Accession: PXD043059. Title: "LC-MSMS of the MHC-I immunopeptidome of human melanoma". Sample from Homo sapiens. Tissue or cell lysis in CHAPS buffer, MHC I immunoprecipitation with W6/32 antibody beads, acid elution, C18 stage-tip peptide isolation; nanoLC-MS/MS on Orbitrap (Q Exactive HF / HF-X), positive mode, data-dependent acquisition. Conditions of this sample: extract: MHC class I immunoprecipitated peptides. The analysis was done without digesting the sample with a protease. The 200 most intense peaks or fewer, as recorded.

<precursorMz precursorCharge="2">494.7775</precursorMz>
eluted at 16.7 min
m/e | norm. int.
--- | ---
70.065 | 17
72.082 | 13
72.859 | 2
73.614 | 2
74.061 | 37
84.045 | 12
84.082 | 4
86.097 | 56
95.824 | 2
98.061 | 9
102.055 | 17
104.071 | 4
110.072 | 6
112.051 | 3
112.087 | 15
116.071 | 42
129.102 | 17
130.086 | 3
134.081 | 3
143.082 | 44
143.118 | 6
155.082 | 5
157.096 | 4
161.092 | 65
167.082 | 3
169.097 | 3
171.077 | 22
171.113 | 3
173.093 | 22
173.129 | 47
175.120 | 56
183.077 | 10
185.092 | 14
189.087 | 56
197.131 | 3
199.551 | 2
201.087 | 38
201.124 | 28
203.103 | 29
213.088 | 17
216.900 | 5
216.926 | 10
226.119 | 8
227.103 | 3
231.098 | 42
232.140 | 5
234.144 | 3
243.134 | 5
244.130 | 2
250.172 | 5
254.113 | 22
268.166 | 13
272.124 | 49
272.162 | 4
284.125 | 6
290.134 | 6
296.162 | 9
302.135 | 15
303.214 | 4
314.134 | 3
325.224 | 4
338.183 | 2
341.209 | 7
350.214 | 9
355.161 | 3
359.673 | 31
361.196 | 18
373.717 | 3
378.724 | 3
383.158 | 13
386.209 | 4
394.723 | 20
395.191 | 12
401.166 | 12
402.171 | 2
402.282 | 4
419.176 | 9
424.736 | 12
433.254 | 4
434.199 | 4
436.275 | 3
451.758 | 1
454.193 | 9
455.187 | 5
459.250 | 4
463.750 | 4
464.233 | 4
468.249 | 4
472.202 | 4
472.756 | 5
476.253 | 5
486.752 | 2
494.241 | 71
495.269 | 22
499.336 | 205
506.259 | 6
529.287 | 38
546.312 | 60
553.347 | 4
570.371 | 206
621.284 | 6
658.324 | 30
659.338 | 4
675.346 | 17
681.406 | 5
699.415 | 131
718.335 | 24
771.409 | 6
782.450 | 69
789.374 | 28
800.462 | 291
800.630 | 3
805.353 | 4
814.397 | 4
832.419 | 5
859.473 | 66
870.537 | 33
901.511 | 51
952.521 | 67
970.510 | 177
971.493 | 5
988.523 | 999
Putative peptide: STTEAPVKR [0.99]
Modified residues: none
Molecular formula: C41H73N13O15
Precursor error: +5.6 ppm
Share of listed intensity explained: 37%
Bond coverage: 8 of 8
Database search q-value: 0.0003
Taxon: Homo sapiens
Measured neutral mass: 987.540 Da
Order taken from the database: none
Fragment annotation: immonium P = 70.065 | immonium V = 72.082 | immonium T = 74.061 | immonium E-H2O = 84.045 | immonium K-NH3 = 84.082 | immonium E = 102.055 | immonium R-NH3 = 112.087 | a2 = 161.092 | b2-H2O = 171.077 | y1 = 175.120 | b2 = 189.087 | y4++ = 250.172 | int. APV = 268.166 | b3-H2O = 272.124 | int. TEA-H2O = 284.125 | b3 = 290.134 | int. TEA = 302.135 | y2 = 303.214 | int. PVK = 325.224 | y6-H2O++ = 341.209 | y6++ = 350.214 | b4-H2O = 401.166 | b4-H2O 13C = 402.171 | y3 = 402.282 | b4 = 419.176 | b5-H2O = 472.202 | y4 = 499.336 | y5-NH3 = 553.347 | y5 = 570.371 | y6-H2O = 681.406 | y6 = 699.415 | y7-H2O = 782.450 | y7 = 800.462 | y8 = 901.511